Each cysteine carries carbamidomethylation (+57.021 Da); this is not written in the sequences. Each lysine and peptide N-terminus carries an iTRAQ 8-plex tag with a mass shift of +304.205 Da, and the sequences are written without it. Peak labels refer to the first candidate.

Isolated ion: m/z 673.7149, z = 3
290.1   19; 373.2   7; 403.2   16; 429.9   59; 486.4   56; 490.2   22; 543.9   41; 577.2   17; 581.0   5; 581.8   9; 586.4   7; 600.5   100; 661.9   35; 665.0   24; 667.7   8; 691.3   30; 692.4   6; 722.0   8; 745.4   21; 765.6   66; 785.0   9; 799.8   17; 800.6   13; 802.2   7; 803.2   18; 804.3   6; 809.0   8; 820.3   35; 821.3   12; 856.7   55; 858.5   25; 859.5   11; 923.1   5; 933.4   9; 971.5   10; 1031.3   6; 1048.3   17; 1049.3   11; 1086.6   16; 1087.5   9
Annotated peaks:
290.1 y(2) +DR
403.2 y(3) +L
490.2 y(4) +S
577.2 y(5) +S
691.3 y(6) +N
820.3 y(7) +E
933.4 y(8) +I
1048.3 y(9) +D
581.0 y(10)²⁺ +L
745.4 b(4)
373.2 b(4)²⁺
858.5 b(5) +L
429.9 b(5)²⁺
971.5 b(6) +L
486.4 b(6)²⁺
1086.6 b(7) +D
543.9 b(7)²⁺
600.5 b(8)²⁺ +I
665.0 b(9)²⁺ +E
722.0 b(10)²⁺ +N
765.6 b(11)²⁺ +S
923.1 b(14)²⁺ +SLD
802.2 y(7)-H2O
803.2 y(7)-NH3
1031.3 y(9)-NH3
856.7 b(13)-H2O²⁺
667.7 precursor-H2O³⁺
692.4 y(6) M+1
804.3 y(7)-NH3 M+1
821.3 y(7) M+1
859.5 b(5) M+1
1049.3 y(9) M+1
1087.5 b(7) M+1
Possible identities:
* VIDLLLDIENSSLDR	99%
Molecular formula: C81[13C]7H151N22[15N]O30; Calculated mass: 2018.1202 Da; Precursor error: +1.3 ppm; Bond coverage: 11 of 14; Protein match: Alanine/arginine aminopeptidase (AAP1, P37898); Protein positions: 276-290; Taxon: Saccharomyces cerevisiae; Precursor neutral mass: 2018.123 Da; Order taken from the database: V1-L4

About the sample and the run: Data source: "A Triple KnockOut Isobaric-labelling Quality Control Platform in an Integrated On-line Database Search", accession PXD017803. Sample source (organism): Saccharomyces cerevisiae. Cleaved with trypsin. Method used for fragmentation: CID. Fragments were measured at unit resolution, so match them within 0.5 m/z.